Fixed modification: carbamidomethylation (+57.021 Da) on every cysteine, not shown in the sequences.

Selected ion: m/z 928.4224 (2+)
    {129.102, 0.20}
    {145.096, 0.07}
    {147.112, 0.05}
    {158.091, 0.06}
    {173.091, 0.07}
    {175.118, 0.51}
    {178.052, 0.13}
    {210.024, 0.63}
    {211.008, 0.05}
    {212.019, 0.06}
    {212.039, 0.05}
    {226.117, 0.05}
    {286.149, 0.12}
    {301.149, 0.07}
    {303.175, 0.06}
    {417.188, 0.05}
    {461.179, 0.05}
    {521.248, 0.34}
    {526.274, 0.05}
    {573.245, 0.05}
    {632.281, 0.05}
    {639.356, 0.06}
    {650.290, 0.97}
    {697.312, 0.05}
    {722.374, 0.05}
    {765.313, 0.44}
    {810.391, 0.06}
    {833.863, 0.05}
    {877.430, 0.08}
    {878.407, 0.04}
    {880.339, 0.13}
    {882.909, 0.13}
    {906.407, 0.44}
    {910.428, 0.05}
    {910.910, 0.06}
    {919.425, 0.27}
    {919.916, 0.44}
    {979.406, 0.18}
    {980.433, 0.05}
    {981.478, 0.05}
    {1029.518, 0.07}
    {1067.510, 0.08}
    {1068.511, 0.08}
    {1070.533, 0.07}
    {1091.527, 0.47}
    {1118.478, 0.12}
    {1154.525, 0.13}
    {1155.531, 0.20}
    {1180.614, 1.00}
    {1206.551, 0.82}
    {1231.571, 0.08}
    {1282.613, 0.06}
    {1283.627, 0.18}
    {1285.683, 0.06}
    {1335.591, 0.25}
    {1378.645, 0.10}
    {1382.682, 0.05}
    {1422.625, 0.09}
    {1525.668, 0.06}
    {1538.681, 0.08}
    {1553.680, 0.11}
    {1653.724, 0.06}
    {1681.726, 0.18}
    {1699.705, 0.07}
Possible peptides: {"TAQCFLRVDDESMQR": "99%"}
Calculated monoisotopic mass: 1854.8353 Da; Mass error: -2.7 ppm; Matched intensity: 50%; Bond coverage: 11 of 14; Organism: Mus musculus; Residues whose order the peaks leave open: T1-A2, F5-R7
Annotation:
a2 145.096
y1-NH3 158.091
b2 173.091
y1 175.118
y2-NH3 286.149
b3 301.149
y2 303.175
y3-NH3 417.188
b4 461.179
y4 521.248
y5-H2O 632.281
y5 650.290
y6 765.313
y13-NH3^2 833.863
b7 877.430
y7 880.339
y8 979.406
b9 1091.527
y9-NH3 1118.478
b10 1206.551
y10-NH3 1231.571
b11 1335.591
y11-NH3 1378.645
b12 1422.625
a14 1653.724
b14 1681.726

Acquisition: Taxon: Mus musculus. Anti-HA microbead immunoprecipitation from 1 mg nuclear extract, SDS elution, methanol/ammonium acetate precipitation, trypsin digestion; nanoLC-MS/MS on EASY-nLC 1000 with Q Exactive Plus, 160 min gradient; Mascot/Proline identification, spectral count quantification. Sample details: strain: E14TG2a embryonic stem cells; material: nuclear extract; genotype: 3xHA-E2F6 expressing; treatment: anti-HA immunoprecipitation. Acquired on Q Exactive Plus.